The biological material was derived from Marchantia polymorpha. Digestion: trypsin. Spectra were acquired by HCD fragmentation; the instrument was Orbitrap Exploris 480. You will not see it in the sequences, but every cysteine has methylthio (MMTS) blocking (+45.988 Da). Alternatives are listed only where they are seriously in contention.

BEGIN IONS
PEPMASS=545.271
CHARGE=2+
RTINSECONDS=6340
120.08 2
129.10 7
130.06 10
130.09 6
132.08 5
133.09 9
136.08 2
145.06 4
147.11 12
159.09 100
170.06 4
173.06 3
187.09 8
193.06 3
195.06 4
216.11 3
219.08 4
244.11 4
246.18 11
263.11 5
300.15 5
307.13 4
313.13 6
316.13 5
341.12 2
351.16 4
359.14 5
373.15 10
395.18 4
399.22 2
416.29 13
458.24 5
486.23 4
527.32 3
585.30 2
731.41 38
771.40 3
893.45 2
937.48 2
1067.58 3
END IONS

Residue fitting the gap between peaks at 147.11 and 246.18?
A gap of 99.07 fits valine (V), residue mass 99.07.

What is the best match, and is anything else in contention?
DGWWEGIVK, 99%

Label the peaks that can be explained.
y_1-H2O	129.10
y_1-NH3	130.09
a_2	145.06
y_1	147.11
imm. W	159.09
b_2	173.06
int. GW-CO	216.11
int. GW	244.11
y_2	246.18
int. EGI	300.15
int. WE	316.13
b_3-H2O	341.12
b_3	359.14
int. WEG	373.15
int. EGIV	399.22
y_4	416.29
int. WEGI	486.23
y_5-H2O	527.32
y_6	731.41

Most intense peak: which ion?
The peak at m/z 159.09 is imm. W: the immonium ion of tryptophan.

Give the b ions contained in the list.
b2 and b3.